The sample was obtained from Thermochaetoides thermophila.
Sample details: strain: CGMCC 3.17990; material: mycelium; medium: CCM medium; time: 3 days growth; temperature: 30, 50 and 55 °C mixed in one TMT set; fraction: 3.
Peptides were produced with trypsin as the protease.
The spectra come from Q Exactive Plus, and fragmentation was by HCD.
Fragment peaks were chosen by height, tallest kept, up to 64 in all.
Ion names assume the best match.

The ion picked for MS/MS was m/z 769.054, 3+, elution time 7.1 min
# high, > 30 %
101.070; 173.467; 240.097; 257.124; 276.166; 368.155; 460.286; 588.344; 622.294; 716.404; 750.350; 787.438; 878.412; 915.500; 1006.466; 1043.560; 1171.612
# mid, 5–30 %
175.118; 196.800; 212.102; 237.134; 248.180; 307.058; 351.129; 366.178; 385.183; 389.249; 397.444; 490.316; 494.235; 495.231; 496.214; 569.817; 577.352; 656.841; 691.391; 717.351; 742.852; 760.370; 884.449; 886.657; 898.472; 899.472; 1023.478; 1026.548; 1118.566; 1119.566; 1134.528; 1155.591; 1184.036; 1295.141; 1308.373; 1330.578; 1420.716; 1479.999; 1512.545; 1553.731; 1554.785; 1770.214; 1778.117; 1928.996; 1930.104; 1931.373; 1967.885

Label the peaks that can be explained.
175.118: y1 +R, 276.166: y2 +T, 389.249: y3 +I, 460.286: y4 +A, 588.344: y5 +Q, 716.404: y6 +Q, 787.438: y7 +A, 915.500: y8 +Q, 1043.560: y9 +Q, 1171.612: y10 +Q, 237.134: b2 +VH, 366.178: b3 +E, 494.235: b4 +Q, 622.294: b5 +Q, 750.350: b6 +Q, 878.412: b7 +Q, 1006.466: b8 +Q, 1134.528: b9 +Q, 898.472: y8-NH3, 257.124: int(QQ), 385.183: int(QQQ), 101.070: immonium Q

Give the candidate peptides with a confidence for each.
  VHEQQQQQQQQQAQQAITR	highly likely

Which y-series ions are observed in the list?
y1, y2, y3, y4, y5, y6, y7, y8, y9 and y10.

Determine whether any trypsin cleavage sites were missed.
It has none.